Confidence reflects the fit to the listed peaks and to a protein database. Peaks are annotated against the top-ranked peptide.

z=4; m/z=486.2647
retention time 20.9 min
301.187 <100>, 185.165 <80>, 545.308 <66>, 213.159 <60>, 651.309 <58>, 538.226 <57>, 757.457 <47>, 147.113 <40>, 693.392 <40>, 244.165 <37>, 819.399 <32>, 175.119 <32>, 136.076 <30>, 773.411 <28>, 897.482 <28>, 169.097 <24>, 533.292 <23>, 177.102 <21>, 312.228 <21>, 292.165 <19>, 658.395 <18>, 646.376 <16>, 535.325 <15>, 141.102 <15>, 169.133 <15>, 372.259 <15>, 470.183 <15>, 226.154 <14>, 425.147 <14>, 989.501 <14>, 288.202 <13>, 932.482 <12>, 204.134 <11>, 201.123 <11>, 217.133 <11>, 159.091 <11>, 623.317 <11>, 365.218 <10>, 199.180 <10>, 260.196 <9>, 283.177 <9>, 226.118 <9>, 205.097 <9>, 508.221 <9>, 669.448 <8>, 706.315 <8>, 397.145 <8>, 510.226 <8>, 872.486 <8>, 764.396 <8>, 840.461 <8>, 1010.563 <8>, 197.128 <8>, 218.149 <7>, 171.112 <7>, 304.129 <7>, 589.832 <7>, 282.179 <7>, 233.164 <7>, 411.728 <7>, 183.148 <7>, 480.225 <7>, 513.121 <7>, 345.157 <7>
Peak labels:
136.08: immonium Y
147.11: y1
201.12: a2
226.15: y2-H2O
244.17: y2
282.18: int. IPA
372.26: y3
411.73: y7-H2O++
510.23: a5
535.33: y4
538.23: b5
589.83: y11++
623.32: a6
646.38: y12++
651.31: b6
693.39: y6
764.40: b7
840.46: y7
897.48: y8
932.48: b9
1010.56: y9
Best hit: LN(+0.98)DGHLIPALGFGTYKPK, probability 0.95
Modifications: deamidation on N2
Formula: C91H140N22O25
Calculated monoisotopic mass: 1941.0360 Da
Precursor error: -3.2 ppm
Intensity explained: 34%
Bonds covered: 11 of 17
Measured neutral mass: 1941.030 Da

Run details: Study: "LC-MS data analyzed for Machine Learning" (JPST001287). The material is from Mus musculus. Sample conditions: strain: C57BL/6; material: liver; health: healthy adult male; extract: tryptic and Lys-C peptides. Digest: trypsin. Instrument = Q Exactive.